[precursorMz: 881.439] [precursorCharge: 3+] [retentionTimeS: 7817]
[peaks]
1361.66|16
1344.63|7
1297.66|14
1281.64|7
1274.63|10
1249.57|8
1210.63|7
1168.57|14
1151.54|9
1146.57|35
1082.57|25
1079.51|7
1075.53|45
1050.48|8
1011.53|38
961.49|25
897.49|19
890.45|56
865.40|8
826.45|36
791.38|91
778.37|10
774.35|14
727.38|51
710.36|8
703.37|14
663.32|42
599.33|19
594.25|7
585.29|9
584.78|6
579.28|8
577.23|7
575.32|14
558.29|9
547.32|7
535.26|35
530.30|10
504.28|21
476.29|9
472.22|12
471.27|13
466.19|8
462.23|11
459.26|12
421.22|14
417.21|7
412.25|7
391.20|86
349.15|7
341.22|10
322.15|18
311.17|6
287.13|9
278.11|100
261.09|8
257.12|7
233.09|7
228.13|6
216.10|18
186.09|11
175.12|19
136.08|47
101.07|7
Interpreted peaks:
- 101.07: imm. Q
- 136.08: imm. Y
- 175.12: y1
- 186.09: internal AN
- 216.10: internal QS
- 228.13: internal NL
- 257.12: internal QQ
- 261.09: b2-NH3
- 278.11: b2
- 287.13: internal AQS
- 322.15: y2
- 341.22: internal NLL
- 391.20: b3
- 412.25: internal NLLA
- 421.22: y3
- 471.27: y4-CH4SO
- 476.29: a4
- 504.28: b4
- 535.26: y4
- 547.32: a5
- 558.29: b5-NH3
- 575.32: b5
- 599.33: y5-CH4SO
- 663.32: y5
- 703.37: b6
- 727.38: y6-CH4SO
- 774.35: y6-NH3
- 791.38: y6
- 826.45: y7-CH4SO
- 890.45: y7
- 897.49: y8-CH4SO
- 961.49: y8
- 1011.53: y9-CH4SO
- 1075.53: y9
- 1079.51: b10-H2O
- 1082.57: y10-CH4SO
- 1146.57: y10
- 1151.54: b11-NH3
- 1168.57: b11
- 1210.63: y11-CH4SO
- 1274.63: y11
- 1281.64: b12
- 1297.66: y12-CH4SO
- 1344.63: y12-NH3
- 1361.66: y12
Sequences that fit:
- YNLLAQSGSYALSQANAVQQNVM[+15.9949]R: 99%
PTMs: oxidation on M23; Elemental formula: C112H180N34O38S; Theoretical neutral mass: 2641.2918 Da; Cleavages seen: 18 of 23; From protein: Flagellin (NAMH_1612, B9L6L1); Precursor neutral mass: 2641.295 Da

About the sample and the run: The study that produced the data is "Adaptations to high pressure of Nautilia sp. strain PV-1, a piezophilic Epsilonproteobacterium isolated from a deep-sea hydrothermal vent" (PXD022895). Biological source: Nautilia sp. PV-1. The study examines how hydrostatic pressure affects protein expression in a piezophilic, thermophilic, chemolithoautotrophic deep-sea vent bacterium. Cells were grown in a high-pressure continuous culture at high pressure (20 MPa) and low pressure, and in low-pressure batch culture, and compared by label-free spectral-counting proteomics with two biological and two technical replicates. Sample conditions: strain: PV-1; material: cells; genome: NZ_CP026530. Cleavage enzyme: trypsin. What were the spectra measured on? Q Exactive HF.